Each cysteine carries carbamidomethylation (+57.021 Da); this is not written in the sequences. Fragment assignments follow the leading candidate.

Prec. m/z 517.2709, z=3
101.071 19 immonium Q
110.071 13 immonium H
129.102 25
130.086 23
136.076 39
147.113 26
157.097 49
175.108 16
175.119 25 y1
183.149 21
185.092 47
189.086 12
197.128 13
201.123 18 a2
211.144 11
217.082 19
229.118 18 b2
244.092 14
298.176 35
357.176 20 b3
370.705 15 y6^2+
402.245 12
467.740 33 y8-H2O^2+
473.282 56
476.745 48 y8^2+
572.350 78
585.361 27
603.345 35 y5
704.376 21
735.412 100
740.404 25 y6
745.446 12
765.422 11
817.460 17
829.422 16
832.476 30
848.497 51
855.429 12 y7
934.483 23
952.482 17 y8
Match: LDQIGAPN[Deamidated]HSILDR (secure)
Modifications: deamidation on N8; Calculated monoisotopic mass: 1548.7896 Da; Error: +0.8 ppm; Matched intensity: 27%; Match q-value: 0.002; Observed mass: 1548.791 Da

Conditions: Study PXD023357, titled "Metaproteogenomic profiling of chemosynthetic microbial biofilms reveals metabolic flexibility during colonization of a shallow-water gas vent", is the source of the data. The sample: organism: microbial mat metagenome (Epsilon- and Gammaproteobacteria); material: filamentous microbial biofilm; setting: shallow-water marine gas vent, about 3 m depth; extract: total protein, Laemmli buffer and urea, in-gel trypsin digest; method: label-free nanoLC-MS/MS, C18, Q Exactive HF, data-dependent acquisition. The protein sample was treated with trypsin for digestion.